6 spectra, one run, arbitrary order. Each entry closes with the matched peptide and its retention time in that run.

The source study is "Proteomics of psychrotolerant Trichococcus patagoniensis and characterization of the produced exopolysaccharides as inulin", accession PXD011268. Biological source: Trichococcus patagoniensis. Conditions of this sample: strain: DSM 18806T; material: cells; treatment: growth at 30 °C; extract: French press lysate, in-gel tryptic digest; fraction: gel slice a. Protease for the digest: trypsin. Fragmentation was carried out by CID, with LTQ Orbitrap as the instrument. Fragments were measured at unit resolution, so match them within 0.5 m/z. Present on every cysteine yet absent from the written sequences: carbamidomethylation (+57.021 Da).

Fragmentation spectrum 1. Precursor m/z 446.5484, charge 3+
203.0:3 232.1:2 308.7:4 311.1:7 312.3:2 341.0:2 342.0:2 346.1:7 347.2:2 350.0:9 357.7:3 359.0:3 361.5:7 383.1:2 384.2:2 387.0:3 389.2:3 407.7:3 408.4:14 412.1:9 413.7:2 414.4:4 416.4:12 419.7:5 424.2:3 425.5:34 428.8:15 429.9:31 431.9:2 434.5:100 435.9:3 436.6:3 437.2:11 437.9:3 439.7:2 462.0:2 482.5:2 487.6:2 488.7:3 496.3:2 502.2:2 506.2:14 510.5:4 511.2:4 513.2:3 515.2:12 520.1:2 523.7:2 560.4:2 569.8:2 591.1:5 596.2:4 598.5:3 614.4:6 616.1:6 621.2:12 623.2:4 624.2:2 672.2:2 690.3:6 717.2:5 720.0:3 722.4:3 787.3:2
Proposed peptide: KAIAMTTDCNGR
Posterior probability: 0.99
Matched peaks:
203.0 3 ?
232.1 2 y2+
308.7 4 b6++
311.1 7 ?
312.3 2 ?
341.0 2 ?
342.0 2 ?
346.1 7 y3+
347.2 2 ?
350.0 9 b7-H2O++
357.7 3 ?
359.0 3 ?
361.5 7 ?
383.1 2 ?
384.2 2 b4+
387.0 3 ?
389.2 3 ?
407.7 3 ?
408.4 14 ?
412.1 9 y7++
413.7 2 ?
414.4 4 ?
416.4 12 b8++
419.7 5 ?
424.2 3 ?
425.5 34 ?
428.8 15 ?
429.9 31 ?
431.9 2 ?
434.5 100 ?
435.9 3 ?
436.6 3 ?
437.2 11 ?
437.9 3 ?
439.7 2 ?
462.0 2 ?
482.5 2 ?
487.6 2 ?
488.7 3 ?
496.3 2 ?
502.2 2 ?
506.2 14 y4+
510.5 4 ?
511.2 4 ?
513.2 3 y9++
515.2 12 b5+
520.1 2 ?
523.7 2 ?
560.4 2 ?
569.8 2 y10++
591.1 5 ?
596.2 4 ?
598.5 3 ?
614.4 6 ?
616.1 6 ?
621.2 12 y5+
623.2 4 ?
624.2 2 ?
672.2 2 ?
690.3 6 ?
717.2 5 ?
720.0 3 ?
722.4 3 ?
787.3 2 ?
tR = 12.0 min

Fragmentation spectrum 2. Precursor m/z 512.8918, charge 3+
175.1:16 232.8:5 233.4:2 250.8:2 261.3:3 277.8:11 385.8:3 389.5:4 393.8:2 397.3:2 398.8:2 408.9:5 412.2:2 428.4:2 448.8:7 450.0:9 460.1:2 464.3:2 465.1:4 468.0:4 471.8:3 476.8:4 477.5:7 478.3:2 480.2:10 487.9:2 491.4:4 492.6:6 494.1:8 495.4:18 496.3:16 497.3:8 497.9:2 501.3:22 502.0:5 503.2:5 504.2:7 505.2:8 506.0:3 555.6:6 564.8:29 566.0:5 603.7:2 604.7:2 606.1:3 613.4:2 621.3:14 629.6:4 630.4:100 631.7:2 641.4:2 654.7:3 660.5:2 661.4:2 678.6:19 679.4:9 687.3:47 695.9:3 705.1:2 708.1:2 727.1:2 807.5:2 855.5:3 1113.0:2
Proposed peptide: YNMTEQDHELEK
Posterior probability: 0.99
Matched peaks:
175.1 16 ?
232.8 5 ?
233.4 2 ?
250.8 2 ?
261.3 3 ?
277.8 11 b2+
385.8 3 y6++
389.5 4 ?
393.8 2 ?
397.3 2 ?
398.8 2 ?
408.9 5 ?
412.2 2 ?
428.4 2 ?
448.8 7 ?
450.0 9 y7++
460.1 2 ?
464.3 2 ?
465.1 4 ?
468.0 4 ?
471.8 3 ?
476.8 4 ?
477.5 7 ?
478.3 2 ?
480.2 10 ?
487.9 2 ?
491.4 4 ?
492.6 6 ?
494.1 8 ?
495.4 18 ?
496.3 16 ?
497.3 8 ?
497.9 2 ?
501.3 22 b8-H2O++ or y4-NH3+
502.0 5 ?
503.2 5 ?
504.2 7 ?
505.2 8 y8-H2O++
506.0 3 ?
555.6 6 ?
564.8 29 y9++
566.0 5 ?
603.7 2 ?
604.7 2 ?
606.1 3 ?
613.4 2 ?
621.3 14 b5-H2O+ or y10-H2O++
629.6 4 ?
630.4 100 y10++
631.7 2 ?
641.4 2 ?
654.7 3 ?
660.5 2 ?
661.4 2 ?
678.6 19 y11-H2O++
679.4 9 ?
687.3 47 y11++
695.9 3 b11++
705.1 2 ?
708.1 2 ?
727.1 2 ?
807.5 2 ?
855.5 3 ?
1113.0 2 ?
tR = 16.8 min

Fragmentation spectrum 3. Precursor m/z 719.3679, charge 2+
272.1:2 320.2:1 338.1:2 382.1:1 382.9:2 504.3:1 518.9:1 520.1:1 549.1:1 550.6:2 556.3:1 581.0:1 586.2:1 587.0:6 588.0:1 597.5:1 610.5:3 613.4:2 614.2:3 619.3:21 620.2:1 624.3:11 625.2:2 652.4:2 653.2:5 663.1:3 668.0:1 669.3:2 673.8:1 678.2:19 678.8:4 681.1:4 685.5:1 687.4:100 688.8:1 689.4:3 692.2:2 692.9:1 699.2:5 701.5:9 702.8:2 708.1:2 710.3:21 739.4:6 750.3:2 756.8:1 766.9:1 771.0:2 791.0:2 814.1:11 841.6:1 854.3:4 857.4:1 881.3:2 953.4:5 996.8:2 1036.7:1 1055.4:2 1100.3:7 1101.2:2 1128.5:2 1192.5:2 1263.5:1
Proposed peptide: LSHM(+15.99)VDDKLHAR
Posterior probability: 0.99
Matched peaks:
272.1 2 ?
320.2 1 ?
338.1 2 b3+
382.1 1 ?
382.9 2 ?
504.3 1 ?
518.9 1 ?
520.1 1 ?
549.1 1 ?
550.6 2 y9++
556.3 1 ?
581.0 1 ?
586.2 1 ?
587.0 6 ?
588.0 1 ?
597.5 1 ?
610.5 3 ?
613.4 2 ?
614.2 3 ?
619.3 21 y10++
620.2 1 ?
624.3 11 y5+
625.2 2 y5+ M+1
652.4 2 ?
653.2 5 ?
663.1 3 ?
668.0 1 ?
669.3 2 ?
673.8 1 ?
678.2 19 ?
678.8 4 ?
681.1 4 b6-H2O+
685.5 1 ?
687.4 100 ?
688.8 1 ?
689.4 3 ?
692.2 2 ?
692.9 1 ?
699.2 5 b6+
701.5 9 ?
702.8 2 ?
708.1 2 ?
710.3 21 prec-H2O++
739.4 6 y6+
750.3 2 ?
756.8 1 ?
766.9 1 ?
771.0 2 ?
791.0 2 ?
814.1 11 b7+
841.6 1 ?
854.3 4 y7+
857.4 1 ?
881.3 2 ?
953.4 5 y8+
996.8 2 ?
1036.7 1 ?
1055.4 2 b9+
1100.3 7 y9+
1101.2 2 y9+ M+1
1128.5 2 ?
1192.5 2 ?
1263.5 1 ?
tR = 10.8 min

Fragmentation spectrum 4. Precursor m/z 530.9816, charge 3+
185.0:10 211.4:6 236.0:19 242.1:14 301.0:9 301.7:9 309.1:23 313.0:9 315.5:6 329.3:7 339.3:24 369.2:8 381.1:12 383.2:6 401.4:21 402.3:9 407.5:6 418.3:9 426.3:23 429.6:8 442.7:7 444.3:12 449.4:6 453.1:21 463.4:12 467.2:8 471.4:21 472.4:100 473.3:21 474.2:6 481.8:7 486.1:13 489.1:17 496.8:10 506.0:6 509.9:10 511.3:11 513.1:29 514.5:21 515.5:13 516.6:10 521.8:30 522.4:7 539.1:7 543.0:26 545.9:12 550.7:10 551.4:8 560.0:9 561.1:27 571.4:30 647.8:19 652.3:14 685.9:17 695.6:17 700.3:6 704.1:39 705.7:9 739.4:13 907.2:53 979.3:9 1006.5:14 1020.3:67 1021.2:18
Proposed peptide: IALDHIDEIVAILR
Posterior probability: 0.99
Matched peaks:
185.0 10 b2+
211.4 6 ?
236.0 19 ?
242.1 14 ?
301.0 9 ?
301.7 9 ?
309.1 23 ?
313.0 9 ?
315.5 6 ?
329.3 7 ?
339.3 24 ?
369.2 8 ?
381.1 12 ?
383.2 6 y3-H2O+
401.4 21 y3+
402.3 9 ?
407.5 6 y7++
418.3 9 ?
426.3 23 ?
429.6 8 ?
442.7 7 ?
444.3 12 ?
449.4 6 ?
453.1 21 ?
463.4 12 ?
467.2 8 ?
471.4 21 ?
472.4 100 y4+
473.3 21 y4+ M+1
474.2 6 ?
481.8 7 ?
486.1 13 ?
489.1 17 ?
496.8 10 ?
506.0 6 ?
509.9 10 ?
511.3 11 ?
513.1 29 ?
514.5 21 ?
515.5 13 ?
516.6 10 ?
521.8 30 y9++
522.4 7 ?
539.1 7 ?
543.0 26 ?
545.9 12 ?
550.7 10 ?
551.4 8 b10-H2O++
560.0 9 ?
561.1 27 ?
571.4 30 y5+
647.8 19 y11++
652.3 14 b12++
685.9 17 ?
695.6 17 ?
700.3 6 ?
704.1 39 y12++
705.7 9 ?
739.4 13 y13++
907.2 53 b8+
979.3 9 ?
1006.5 14 ?
1020.3 67 b9+
1021.2 18 b9+ M+1
tR = 52.1 min

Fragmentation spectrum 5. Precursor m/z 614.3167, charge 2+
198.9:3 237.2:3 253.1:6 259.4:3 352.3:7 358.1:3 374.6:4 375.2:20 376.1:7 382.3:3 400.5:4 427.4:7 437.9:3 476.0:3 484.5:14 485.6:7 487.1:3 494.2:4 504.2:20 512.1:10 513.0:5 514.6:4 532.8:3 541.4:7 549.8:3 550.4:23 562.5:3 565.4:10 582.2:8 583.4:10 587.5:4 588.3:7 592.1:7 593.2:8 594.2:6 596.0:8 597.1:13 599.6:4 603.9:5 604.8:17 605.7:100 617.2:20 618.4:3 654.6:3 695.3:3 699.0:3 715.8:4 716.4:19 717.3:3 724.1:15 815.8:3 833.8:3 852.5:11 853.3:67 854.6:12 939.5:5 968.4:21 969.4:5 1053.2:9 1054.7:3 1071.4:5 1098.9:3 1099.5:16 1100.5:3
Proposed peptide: KMDHVLQSNR
Posterior probability: 0.99
Matched peaks:
198.9 3 ?
237.2 3 ?
253.1 6 ?
259.4 3 ?
352.3 7 ?
358.1 3 ?
374.6 4 ?
375.2 20 b3+
376.1 7 ?
382.3 3 ?
400.5 4 ?
427.4 7 ?
437.9 3 ?
476.0 3 ?
484.5 14 y8++
485.6 7 ?
487.1 3 y4-NH3+
494.2 4 b4-H2O+
504.2 20 y4+
512.1 10 b4+
513.0 5 ?
514.6 4 ?
532.8 3 ?
541.4 7 ?
549.8 3 ?
550.4 23 y9++
562.5 3 ?
565.4 10 ?
582.2 8 ?
583.4 10 ?
587.5 4 ?
588.3 7 ?
592.1 7 ?
593.2 8 b5-H2O+
594.2 6 ?
596.0 8 ?
597.1 13 ?
599.6 4 ?
603.9 5 ?
604.8 17 ?
605.7 100 prec-H2O++
617.2 20 y5+
618.4 3 y5+ M+1
654.6 3 ?
695.3 3 ?
699.0 3 ?
715.8 4 ?
716.4 19 y6+
717.3 3 y6+ M+1
724.1 15 b6+
815.8 3 ?
833.8 3 ?
852.5 11 b7+
853.3 67 y7+
854.6 12 ?
939.5 5 b8+
968.4 21 y8+
969.4 5 y8+ M+1
1053.2 9 b9+
1054.7 3 ?
1071.4 5 ?
1098.9 3 ?
1099.5 16 y9+
1100.5 3 y9+ M+1
tR = 10.7 min

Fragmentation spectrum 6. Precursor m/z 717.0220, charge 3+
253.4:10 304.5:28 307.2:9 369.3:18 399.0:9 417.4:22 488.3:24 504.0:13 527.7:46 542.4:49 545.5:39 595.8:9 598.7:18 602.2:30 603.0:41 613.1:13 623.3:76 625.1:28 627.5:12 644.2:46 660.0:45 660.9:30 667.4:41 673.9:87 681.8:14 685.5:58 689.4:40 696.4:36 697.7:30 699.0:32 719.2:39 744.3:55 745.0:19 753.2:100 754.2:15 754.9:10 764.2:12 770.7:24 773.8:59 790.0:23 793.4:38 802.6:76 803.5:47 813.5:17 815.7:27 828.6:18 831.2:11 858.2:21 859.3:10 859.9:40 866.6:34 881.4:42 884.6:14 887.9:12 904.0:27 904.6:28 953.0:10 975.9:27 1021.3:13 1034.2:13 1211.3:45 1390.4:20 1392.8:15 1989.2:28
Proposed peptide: AAEM(+15.99)IAAETPFDEIVGAIER
Posterior probability: 0.99
Matched peaks:
253.4 10 ?
304.5 28 ?
307.2 9 ?
369.3 18 ?
399.0 9 y3-H2O+
417.4 22 ?
488.3 24 y4+
504.0 13 a5+
527.7 46 ?
542.4 49 ?
545.5 39 y5+
595.8 9 ?
598.7 18 ?
602.2 30 ?
603.0 41 b6+
613.1 13 ?
623.3 76 y11++
625.1 28 ?
627.5 12 ?
644.2 46 y6+
660.0 45 ?
660.9 30 ?
667.4 41 ?
673.9 87 y12++
681.8 14 ?
685.5 58 ?
689.4 40 ?
696.4 36 b13++
697.7 30 ?
699.0 32 ?
719.2 39 ?
744.3 55 b14-H2O++
745.0 19 ?
753.2 100 b14++
754.2 15 ?
754.9 10 ?
764.2 12 ?
770.7 24 ?
773.8 59 y14++
790.0 23 ?
793.4 38 ?
802.6 76 b15++
803.5 47 ?
813.5 17 ?
815.7 27 ?
828.6 18 ?
831.2 11 b16++
858.2 21 ?
859.3 10 ?
859.9 40 ?
866.6 34 ?
881.4 42 ?
884.6 14 ?
887.9 12 ?
904.0 27 ?
904.6 28 ?
953.0 10 ?
975.9 27 ?
1021.3 13 ?
1034.2 13 ?
1211.3 45 ?
1390.4 20 ?
1392.8 15 ?
1989.2 28 ?
tR = 56.3 min